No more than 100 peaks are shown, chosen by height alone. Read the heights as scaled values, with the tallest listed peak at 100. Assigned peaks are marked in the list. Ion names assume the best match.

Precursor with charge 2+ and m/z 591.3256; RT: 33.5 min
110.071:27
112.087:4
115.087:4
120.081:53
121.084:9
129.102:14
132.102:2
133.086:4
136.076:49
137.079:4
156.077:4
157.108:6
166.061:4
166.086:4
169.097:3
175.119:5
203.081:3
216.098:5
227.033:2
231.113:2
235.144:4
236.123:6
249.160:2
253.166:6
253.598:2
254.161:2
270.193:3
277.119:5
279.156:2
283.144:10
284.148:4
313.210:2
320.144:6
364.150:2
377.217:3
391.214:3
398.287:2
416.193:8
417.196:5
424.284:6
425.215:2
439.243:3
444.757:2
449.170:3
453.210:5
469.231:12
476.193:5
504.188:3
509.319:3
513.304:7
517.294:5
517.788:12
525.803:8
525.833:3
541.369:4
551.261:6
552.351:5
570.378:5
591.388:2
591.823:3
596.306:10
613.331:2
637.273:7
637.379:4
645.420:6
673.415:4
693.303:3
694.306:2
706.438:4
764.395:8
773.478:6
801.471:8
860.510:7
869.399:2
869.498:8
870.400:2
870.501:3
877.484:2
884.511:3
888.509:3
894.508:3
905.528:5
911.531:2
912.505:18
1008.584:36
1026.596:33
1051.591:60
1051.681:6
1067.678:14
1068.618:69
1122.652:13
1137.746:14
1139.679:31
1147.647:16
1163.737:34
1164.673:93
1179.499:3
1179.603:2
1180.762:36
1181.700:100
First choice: no confident match

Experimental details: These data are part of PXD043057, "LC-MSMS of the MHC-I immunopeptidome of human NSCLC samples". Derived from Homo sapiens. Experimental condition: material: lung tumor tissue; clinical group: non-small cell lung carcinoma; extract: MHC class I immunoprecipitation (W6/32), eluted peptides. Prep note: protease digestion skipped. The spectra were recorded on orbitrap.